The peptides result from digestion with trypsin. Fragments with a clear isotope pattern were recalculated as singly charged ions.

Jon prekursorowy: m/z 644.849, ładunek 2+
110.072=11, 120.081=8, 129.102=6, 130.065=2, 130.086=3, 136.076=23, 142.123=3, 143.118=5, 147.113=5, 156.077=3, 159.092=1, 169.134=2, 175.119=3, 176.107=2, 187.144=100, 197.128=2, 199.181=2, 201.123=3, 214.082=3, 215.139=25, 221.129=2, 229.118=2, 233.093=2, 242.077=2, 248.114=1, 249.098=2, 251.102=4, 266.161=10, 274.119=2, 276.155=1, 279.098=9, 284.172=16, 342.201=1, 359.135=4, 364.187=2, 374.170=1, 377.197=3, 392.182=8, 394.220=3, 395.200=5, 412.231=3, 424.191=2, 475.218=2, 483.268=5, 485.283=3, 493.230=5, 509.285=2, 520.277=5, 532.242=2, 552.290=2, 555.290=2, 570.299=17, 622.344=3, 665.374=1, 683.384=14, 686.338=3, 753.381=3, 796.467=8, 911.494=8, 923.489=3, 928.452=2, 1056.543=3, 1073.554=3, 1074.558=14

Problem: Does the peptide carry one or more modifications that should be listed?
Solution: No, none to report.

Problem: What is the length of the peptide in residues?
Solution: It contains 11 residues.

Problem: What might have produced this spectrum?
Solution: TIYDIISAQHK - 0.99

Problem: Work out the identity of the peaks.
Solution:
ion	m/z
a(2)	187.144
b(2)	215.139
immonium Y	136.076
y(5)	570.299
y(2)	284.172
y(6)	683.384
y(9)	1074.558
immonium H	110.072
y(2)-H2O	266.161
internal YD	279.098
y(8)	911.494
y(7)	796.467
internal IYD	392.182
y(1)-H2O	129.102
y(3)-NH3	395.200
b(4)	493.230
y(1)	147.113
y(4)	483.268
internal YD-CO	251.102
y(3)	412.231
internal IS	201.123
y(3)-H2O	394.220
y(1)-NH3	130.086
y(9)-H2O	1056.543
internal SAQH	424.191
b(4)-H2O	475.218
internal DI	229.118
b(2)-H2O	197.128
y(5)-H2O	552.290
y(6)-H2O	665.374
internal DII	342.201

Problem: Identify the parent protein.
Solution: N-acetylneuraminate-9-phosphate synthase (LOC118274240, A0A2H1WCK3, Spodoptera frugiperda), residues 166 to 176; it is shared, with other genes numbering 2.